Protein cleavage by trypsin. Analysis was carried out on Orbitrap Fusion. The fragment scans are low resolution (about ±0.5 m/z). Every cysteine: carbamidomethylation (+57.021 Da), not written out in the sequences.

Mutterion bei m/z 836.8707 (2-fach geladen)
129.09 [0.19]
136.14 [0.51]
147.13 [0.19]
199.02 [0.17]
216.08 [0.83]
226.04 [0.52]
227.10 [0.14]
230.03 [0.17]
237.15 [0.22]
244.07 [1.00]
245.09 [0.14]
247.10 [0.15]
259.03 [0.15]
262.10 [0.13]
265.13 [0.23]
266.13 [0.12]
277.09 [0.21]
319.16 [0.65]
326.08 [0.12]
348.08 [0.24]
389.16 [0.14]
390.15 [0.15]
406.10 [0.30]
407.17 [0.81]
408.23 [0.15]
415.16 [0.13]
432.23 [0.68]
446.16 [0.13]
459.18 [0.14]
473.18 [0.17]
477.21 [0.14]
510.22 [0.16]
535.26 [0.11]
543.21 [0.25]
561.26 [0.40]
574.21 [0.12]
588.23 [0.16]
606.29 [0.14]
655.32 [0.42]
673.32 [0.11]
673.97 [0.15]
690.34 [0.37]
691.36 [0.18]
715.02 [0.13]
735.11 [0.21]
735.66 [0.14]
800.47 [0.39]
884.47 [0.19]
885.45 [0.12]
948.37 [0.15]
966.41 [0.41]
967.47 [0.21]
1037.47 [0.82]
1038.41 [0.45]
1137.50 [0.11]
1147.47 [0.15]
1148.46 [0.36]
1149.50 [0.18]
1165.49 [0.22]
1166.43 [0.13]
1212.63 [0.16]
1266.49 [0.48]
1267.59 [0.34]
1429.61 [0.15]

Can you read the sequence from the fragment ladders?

Precursor m/z = 836.8707, charge = 2+, neutral mass = 1671.727 Da.

y ladder (C-terminus first), start = water + proton (19.018):
y1 147.13: +128.11 = K/Q
y2 262.10: +114.97 = D
y3 319.16: +57.06 = G
y4 432.23: +113.07 = L/I
y5 561.26: +129.03 = E
y6 690.34: +129.08 = E
y8 966.41: +276.07 = a gap that fits E + F, or E + M(+15.99), or L/I + Y (order open)
y9 1037.47: +71.06 = A
y10 1165.49: +128.02 = K/Q
y11 1266.49: +101.00 = T
y12 1429.61: +163.12 = Y
What remains between the final y ion and the whole peptide (MH+)? 243.12 = a gap that fits D + K/Q, or E + N, or G + W, or R + S (order open)

Series: b; read from: N-terminus; start: a proton (1.007):
b2 244.07: +243.06 = a gap that fits D + K/Q, or E + N, or G + W, or R + S (order open)
b3 407.17: +163.10 = Y

Putting the steps together: {243.06}YT(K/Q)A{276.07}EELGD(K/Q). This is not a full sequence. L is written for L/I.

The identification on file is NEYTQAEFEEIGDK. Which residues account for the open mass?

- NE: calculated 243.086, observed 243.06
- EF: calculated 276.111, observed 276.07
Peptide mass: 1671.726 Da (calculated).

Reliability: very strong, 99%
What each peak is:
b2: 244.07
a2: 216.08
y9: 1037.47
b3: 407.17
y4: 432.23
y3: 319.16
b2-H2O: 226.04
imm Y: 136.14
y11: 1266.49
y9 isotope: 1038.41
y8: 966.41
y5: 561.26
y6: 690.34
y10-NH3: 1148.46
y11 isotope: 1267.59
y5-H2O: 543.21
y10: 1165.49
y8 isotope: 967.47
y1: 147.13
y1-H2O: 129.09
y10-NH3 isotope: 1149.50
y6 isotope: 691.36
y9-H2O++: 510.22
b3 isotope: 408.23
y8-H2O: 948.37
b3-NH3: 390.15
y12: 1429.61
y10-H2O: 1147.47
b3-H2O: 389.16
y10 isotope: 1166.43
y2: 262.10
y4-NH3: 415.16
y6-NH3: 673.32